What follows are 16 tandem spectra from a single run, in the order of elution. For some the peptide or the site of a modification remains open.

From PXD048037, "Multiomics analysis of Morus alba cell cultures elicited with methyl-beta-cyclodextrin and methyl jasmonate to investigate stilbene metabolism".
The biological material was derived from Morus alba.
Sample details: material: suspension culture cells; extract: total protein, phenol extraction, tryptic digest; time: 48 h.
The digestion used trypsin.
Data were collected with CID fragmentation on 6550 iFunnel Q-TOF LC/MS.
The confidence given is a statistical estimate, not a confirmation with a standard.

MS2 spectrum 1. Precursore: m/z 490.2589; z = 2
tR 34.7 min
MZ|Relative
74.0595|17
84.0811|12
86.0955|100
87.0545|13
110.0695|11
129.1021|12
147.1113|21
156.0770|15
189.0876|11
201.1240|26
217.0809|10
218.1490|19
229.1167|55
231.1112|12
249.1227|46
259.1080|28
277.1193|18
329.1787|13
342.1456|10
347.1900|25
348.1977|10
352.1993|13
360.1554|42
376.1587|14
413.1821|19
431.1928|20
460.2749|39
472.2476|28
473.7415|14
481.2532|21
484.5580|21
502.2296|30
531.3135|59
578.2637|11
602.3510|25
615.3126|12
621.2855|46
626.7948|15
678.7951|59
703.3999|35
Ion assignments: 74.06 -> Imm-T; 84.08 -> Imm-K-NH3; 86.10 -> Imm-L/I; 129.10 -> y1-H2O; 147.11 -> y1; 201.12 -> y2-NH3; 218.15 -> y2; 249.12 -> a2; 259.11 -> b2-H2O; 277.12 -> b2; 329.18 -> y3-H2O; 347.19 -> y3; 352.20 -> y7^2+; 360.16 -> b3-H2O; 431.19 -> b4-H2O; 460.27 -> y4; 481.25 -> precursor-H2O^2+; 502.23 -> b5-H2O; 531.31 -> y5; 602.35 -> y6; 615.31 -> b6-H2O; 703.40 -> y7
Rank 1: EFTAAIEAK 0.99
Modified residues: none

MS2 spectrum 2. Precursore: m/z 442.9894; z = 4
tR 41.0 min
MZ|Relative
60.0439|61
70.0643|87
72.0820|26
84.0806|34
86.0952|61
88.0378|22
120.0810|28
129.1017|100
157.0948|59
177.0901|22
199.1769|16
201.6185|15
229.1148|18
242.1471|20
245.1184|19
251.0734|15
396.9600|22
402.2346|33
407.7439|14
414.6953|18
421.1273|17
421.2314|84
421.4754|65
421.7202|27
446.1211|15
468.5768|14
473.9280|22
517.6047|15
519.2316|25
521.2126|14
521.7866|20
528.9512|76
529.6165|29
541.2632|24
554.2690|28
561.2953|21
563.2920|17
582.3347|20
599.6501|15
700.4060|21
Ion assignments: 60.04 -> a1; 70.06 -> Imm-P; 84.08 -> Imm-K-NH3; 86.10 -> Imm-L/I; 88.04 -> Imm-D; 120.08 -> Imm-F; 129.10 -> y1-H2O; 157.09 -> a2; 201.62 -> y4^2+; 402.23 -> y4; 421.23 -> y15^4+; 519.23 -> b9-H2O^2+; 528.95 -> y14^3+; 561.30 -> y15^3+; 582.33 -> y11-NH3^2+
Rank 1: SPFQEHTDLLAKPTGK 0.60

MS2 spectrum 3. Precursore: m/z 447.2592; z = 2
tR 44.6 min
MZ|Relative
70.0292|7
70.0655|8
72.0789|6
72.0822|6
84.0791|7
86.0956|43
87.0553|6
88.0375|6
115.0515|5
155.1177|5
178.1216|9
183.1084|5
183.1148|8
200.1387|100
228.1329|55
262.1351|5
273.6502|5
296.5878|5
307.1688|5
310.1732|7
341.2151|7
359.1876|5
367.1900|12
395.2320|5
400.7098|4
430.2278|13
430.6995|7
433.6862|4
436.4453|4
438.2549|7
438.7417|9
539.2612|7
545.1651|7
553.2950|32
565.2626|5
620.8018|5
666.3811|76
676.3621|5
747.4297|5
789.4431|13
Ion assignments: 72.08 -> Imm-V; 84.08 -> Imm-K-NH3; 86.10 -> Imm-L/I; 87.06 -> a1; 200.14 -> a2; 228.13 -> b2; 310.17 -> y2; 341.22 -> b3; 367.19 -> y3; 438.25 -> precursor-H2O^2+; 438.74 -> precursor-NH3^2+; 553.30 -> y5; 666.38 -> y6
Rank 1: NLLSVGYK 0.80

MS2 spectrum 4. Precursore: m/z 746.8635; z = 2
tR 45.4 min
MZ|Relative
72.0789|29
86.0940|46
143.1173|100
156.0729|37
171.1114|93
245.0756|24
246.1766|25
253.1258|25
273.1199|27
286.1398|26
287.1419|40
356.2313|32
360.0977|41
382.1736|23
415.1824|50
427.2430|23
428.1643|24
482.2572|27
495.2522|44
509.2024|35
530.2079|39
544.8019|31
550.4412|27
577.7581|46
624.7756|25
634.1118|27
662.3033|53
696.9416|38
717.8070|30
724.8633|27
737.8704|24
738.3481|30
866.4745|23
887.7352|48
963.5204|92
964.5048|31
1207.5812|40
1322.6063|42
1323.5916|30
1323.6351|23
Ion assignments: 72.08 -> Imm-V; 86.09 -> Imm-L/I; 143.12 -> a2; 171.11 -> b2; 245.08 -> int. DE; 286.14 -> b3; 415.18 -> b4; 482.26 -> y8^2+; 530.21 -> b5; 738.35 -> precursor-NH3^2+; 866.47 -> y7; 963.52 -> y8; 1207.58 -> y10; 1322.61 -> y11
Rank 1: AVDEDPSNELYLK 0.90
Modified residues: none

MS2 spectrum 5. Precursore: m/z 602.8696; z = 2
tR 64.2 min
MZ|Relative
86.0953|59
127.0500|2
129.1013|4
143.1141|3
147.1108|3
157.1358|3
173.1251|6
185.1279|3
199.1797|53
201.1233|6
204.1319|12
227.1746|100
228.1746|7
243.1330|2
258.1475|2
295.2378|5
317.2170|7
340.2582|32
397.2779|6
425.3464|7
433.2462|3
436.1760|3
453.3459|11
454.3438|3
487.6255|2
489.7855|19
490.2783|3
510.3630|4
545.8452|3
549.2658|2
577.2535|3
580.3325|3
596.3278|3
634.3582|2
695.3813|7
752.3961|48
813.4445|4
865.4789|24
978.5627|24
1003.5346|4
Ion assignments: 86.10 -> Imm-L/I; 129.10 -> y1-H2O; 147.11 -> y1; 199.18 -> a2; 204.13 -> y2; 227.17 -> b2; 317.22 -> y3; 340.26 -> b3; 425.35 -> a4; 433.25 -> y9^2+; 453.35 -> b4; 489.79 -> y10^2+; 510.36 -> b5; 695.38 -> y7; 752.40 -> y8; 865.48 -> y9; 978.56 -> y10
Rank 1: ILIIGGTGYIGK 0.99
Modified residues: none

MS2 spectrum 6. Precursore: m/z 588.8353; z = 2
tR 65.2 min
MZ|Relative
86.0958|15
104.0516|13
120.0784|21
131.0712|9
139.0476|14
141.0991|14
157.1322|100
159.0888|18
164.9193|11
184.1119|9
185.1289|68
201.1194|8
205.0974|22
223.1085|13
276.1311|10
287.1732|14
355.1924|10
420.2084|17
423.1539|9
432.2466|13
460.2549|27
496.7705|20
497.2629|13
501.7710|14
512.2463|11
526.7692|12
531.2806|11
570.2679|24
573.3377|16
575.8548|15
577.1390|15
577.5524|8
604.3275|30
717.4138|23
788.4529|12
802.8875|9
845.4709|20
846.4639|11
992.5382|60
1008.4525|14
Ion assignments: 86.10 -> Imm-L/I; 120.08 -> Imm-F; 157.13 -> a2; 185.13 -> b2; 205.10 -> int. FG; 287.17 -> y3-H2O; 420.21 -> y4; 460.25 -> b5; 496.77 -> y10^2+; 573.34 -> b6; 604.33 -> y6; 717.41 -> y7; 788.45 -> y8; 845.47 -> y9; 992.54 -> y10
Rank 1: AIFGAIALDTGK 0.99
Modified residues: none

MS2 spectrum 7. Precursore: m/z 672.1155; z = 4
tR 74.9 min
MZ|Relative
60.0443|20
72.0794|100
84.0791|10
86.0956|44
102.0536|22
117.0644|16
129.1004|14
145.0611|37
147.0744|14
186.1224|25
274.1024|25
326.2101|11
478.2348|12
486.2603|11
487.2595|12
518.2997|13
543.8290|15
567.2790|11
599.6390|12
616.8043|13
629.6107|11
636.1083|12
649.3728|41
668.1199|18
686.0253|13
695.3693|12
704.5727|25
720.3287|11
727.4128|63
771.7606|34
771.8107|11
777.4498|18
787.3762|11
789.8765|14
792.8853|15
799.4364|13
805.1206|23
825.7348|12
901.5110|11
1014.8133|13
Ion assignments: 60.04 -> a1; 72.08 -> Imm-V; 86.10 -> Imm-L/I; 102.05 -> Imm-E; 117.06 -> a2; 129.10 -> y1-H2O; 145.06 -> b2; 274.10 -> b3; 486.26 -> b5; 518.30 -> y14^3+; 567.28 -> b10^2+; 616.80 -> b11^2+; 649.37 -> y11^2+; 727.41 -> y13^2+; 771.76 -> y20^3+
Rank 1: SGEVLKFEENVGVPDLKEDQVLIK 0.90
Modified residues: none

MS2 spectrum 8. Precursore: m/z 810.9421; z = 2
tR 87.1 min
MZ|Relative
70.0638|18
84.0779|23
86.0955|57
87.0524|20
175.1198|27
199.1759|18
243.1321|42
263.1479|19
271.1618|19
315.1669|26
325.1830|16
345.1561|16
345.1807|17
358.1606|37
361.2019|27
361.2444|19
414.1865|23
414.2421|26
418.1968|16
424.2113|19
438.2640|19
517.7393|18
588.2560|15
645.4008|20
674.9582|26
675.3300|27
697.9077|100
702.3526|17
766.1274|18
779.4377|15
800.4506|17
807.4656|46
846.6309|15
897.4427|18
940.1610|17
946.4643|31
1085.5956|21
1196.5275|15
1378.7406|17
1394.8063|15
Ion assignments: 86.10 -> Imm-L/I; 243.13 -> b2; 358.16 -> b3; 361.20 -> y3; 588.26 -> b5; 807.47 -> y7; 1378.74 -> y12
Rank 1: LEDTELIYGILVDK 0.90
Modified residues: none

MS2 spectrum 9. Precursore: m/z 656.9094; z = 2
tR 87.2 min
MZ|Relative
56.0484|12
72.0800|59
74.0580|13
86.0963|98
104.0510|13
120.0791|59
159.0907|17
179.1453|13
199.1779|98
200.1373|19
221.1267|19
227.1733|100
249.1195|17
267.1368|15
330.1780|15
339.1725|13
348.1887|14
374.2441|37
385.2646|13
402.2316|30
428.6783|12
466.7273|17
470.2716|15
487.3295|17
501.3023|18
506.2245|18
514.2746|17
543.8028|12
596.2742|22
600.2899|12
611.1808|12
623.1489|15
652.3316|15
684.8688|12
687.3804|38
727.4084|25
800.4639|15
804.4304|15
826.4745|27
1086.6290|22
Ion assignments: 72.08 -> Imm-V; 86.10 -> Imm-L/I; 120.08 -> Imm-F; 199.18 -> a2; 227.17 -> b2; 374.24 -> b3; 487.33 -> b4; 727.41 -> y6; 826.47 -> y7; 1086.63 -> y9
Rank 1: IIFLVDNIPIR 0.85
Modified residues: none

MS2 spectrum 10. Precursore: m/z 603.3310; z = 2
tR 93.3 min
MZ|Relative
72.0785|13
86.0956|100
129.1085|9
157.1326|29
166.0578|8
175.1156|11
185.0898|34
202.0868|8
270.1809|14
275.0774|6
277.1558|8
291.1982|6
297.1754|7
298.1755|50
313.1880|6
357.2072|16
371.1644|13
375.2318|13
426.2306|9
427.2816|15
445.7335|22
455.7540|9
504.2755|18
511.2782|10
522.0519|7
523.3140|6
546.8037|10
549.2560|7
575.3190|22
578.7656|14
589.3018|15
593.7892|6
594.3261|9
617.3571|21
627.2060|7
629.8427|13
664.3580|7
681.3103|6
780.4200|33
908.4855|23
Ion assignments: 86.10 -> Imm-L/I; 175.12 -> y1; 185.09 -> b2; 270.18 -> a3; 298.18 -> b3; 375.23 -> y3; 426.23 -> b4; 445.73 -> y7-H2O^2+; 504.28 -> y4; 511.28 -> y8^2+; 546.80 -> y9^2+; 589.30 -> b5; 594.33 -> precursor-H2O^2+; 617.36 -> y5; 780.42 -> y6; 908.49 -> y7
Rank 1: (ac)-AALQYLESLR 0.99
Modified residues: acetylation on the N-terminus

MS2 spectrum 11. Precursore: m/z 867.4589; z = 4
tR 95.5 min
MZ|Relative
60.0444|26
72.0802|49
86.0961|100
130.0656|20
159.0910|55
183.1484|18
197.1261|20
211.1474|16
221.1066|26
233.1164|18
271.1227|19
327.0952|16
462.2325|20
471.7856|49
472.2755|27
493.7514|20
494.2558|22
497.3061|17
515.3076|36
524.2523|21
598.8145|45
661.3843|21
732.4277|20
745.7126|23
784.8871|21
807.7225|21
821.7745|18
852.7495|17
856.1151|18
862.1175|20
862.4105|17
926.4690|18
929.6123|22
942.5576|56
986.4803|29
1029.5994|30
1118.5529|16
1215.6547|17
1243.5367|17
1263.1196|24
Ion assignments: 60.04 -> Imm-S; 72.08 -> Imm-V; 86.10 -> Imm-L/I; 159.09 -> Imm-W; 471.79 -> y10^2+; 493.75 -> b8^2+; 494.26 -> b8^2+ M+1; 515.31 -> y11^2+; 598.81 -> b10^2+; 661.38 -> y7; 732.43 -> y8; 862.41 -> b14^2+; 942.56 -> y10; 986.48 -> b8; 1029.60 -> y11; 1215.65 -> y12; 1263.12 -> b22^2+
Rank 1: HKVESEYLPLYSNYGVGLTTWSPLASGVLTGK 0.90
Modified residues: none

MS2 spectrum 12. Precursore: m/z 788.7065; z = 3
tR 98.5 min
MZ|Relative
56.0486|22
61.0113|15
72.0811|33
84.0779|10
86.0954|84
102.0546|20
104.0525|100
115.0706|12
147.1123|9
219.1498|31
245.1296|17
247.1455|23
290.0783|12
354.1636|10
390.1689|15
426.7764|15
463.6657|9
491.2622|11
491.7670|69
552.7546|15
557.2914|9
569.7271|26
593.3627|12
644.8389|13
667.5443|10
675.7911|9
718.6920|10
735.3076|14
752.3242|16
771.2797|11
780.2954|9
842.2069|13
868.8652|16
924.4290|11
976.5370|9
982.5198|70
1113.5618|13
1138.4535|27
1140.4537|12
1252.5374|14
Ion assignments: 72.08 -> Imm-V; 86.10 -> Imm-L/I; 102.05 -> Imm-E; 104.05 -> Imm-M; 147.11 -> y1; 219.15 -> a2; 245.13 -> int. IM; 247.15 -> b2; 290.08 -> int. C(cam)E; 491.26 -> b4; 491.77 -> y8^2+; 557.29 -> y9^2+; 593.36 -> y5; 982.52 -> y8; 1113.56 -> y9; 1138.45 -> b9
Rank 1: VFIMDNC(cam)EELMPEYLSFVK 0.90
Modified residues: carbamidomethylation on C7

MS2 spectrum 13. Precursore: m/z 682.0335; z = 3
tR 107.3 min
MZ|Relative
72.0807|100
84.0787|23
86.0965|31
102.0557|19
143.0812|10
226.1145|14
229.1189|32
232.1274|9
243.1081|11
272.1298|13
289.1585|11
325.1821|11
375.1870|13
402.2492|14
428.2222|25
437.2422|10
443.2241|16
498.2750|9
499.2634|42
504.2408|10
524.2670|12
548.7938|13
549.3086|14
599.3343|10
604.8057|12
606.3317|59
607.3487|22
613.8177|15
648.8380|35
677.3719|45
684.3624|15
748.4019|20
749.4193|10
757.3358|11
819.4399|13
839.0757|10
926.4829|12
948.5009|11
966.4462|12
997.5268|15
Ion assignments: 72.08 -> Imm-V; 86.10 -> Imm-L/I; 102.06 -> Imm-E; 143.08 -> int. AA; 229.12 -> int. VE; 243.11 -> int. NQ; 272.13 -> y2-NH3; 289.16 -> y2; 402.25 -> y3; 443.22 -> b4; 549.31 -> y4; 606.33 -> y5; 677.37 -> y6; 748.40 -> y7; 819.44 -> y8; 926.48 -> b9; 948.50 -> y9; 997.53 -> b10
Rank 1: ISNQLGLEAAVEAAAGFLNR 0.99
Modified residues: none

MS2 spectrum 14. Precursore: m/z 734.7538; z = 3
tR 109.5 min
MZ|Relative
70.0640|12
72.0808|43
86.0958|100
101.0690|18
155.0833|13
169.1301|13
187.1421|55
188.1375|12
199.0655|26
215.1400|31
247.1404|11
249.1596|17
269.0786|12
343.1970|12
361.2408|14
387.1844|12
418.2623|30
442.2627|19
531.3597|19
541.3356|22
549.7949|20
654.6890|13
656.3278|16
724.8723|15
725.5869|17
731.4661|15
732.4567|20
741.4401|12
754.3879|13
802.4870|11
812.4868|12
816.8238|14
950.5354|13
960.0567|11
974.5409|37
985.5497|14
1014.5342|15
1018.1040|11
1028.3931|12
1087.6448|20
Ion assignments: 72.08 -> Imm-V; 86.10 -> Imm-L/I; 187.14 -> a2; 215.14 -> b2; 343.20 -> b4; 361.24 -> y3; 418.26 -> y4; 442.26 -> b5; 531.36 -> y5; 541.34 -> b6; 731.47 -> y7; 741.44 -> b8; 812.49 -> b9; 950.54 -> y19-NH3^2+; 974.54 -> y9; 985.55 -> y20-H2O^2+; 1087.64 -> y10
Rank 1: TLAGVVSLASSEIDQSLIGTLK 0.90
Modified residues: none

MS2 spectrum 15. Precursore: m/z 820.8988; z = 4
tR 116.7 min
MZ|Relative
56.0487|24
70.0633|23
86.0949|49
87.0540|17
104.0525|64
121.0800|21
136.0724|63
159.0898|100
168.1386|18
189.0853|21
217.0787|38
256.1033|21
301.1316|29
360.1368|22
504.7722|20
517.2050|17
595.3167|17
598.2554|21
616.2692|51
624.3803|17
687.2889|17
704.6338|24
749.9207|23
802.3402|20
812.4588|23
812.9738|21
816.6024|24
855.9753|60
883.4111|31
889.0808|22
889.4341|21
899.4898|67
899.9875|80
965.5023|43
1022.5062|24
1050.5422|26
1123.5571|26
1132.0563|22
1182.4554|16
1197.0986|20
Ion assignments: 86.09 -> Imm-L/I; 87.05 -> Imm-N; 104.05 -> Imm-M; 159.09 -> Imm-W; 189.09 -> a2; 217.08 -> b2; 517.21 -> b4; 598.26 -> b5-H2O; 616.27 -> b5; 802.34 -> b6; 812.46 -> y13^2+; 855.98 -> y14^2+; 899.49 -> y15^2+; 899.99 -> y15^2+ M+1; 1050.54 -> y18^2+; 1123.56 -> y19-NH3^2+
Rank 1: DTWNVWSEYGNMSSATVFFILNQMRKR 0.90
Modified residues: none

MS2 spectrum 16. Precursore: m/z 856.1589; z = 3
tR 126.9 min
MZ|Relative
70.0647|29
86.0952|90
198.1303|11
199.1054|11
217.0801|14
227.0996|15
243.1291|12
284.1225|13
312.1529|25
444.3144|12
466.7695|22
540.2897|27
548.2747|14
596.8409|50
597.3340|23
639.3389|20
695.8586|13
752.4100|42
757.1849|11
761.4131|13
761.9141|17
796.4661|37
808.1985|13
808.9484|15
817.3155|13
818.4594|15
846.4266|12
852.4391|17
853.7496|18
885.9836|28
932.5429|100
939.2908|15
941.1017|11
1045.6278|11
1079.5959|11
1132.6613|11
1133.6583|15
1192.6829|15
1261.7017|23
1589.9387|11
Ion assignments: 70.06 -> Imm-P; 86.10 -> Imm-L/I; 199.11 -> int. PE-CO; 217.08 -> int. ES; 227.10 -> int. PE; 284.12 -> int. PEG; 444.31 -> y4; 466.77 -> y8^2+; 540.29 -> b10^2+; 596.84 -> b11^2+; 752.41 -> b14-H2O^2+; 761.41 -> b14^2+; 761.91 -> b14^2+ M+1; 796.47 -> b7; 808.95 -> b15-H2O^2+; 818.46 -> y7-NH3; 885.98 -> y16^2+; 932.54 -> y8; 1045.63 -> y9; 1079.60 -> b10; 1132.66 -> y10; 1133.66 -> y21^2+; 1192.68 -> b11; 1261.70 -> y11
Rank 1: YHGVILLPEGLIESIPEVYALLK 0.90
Modified residues: none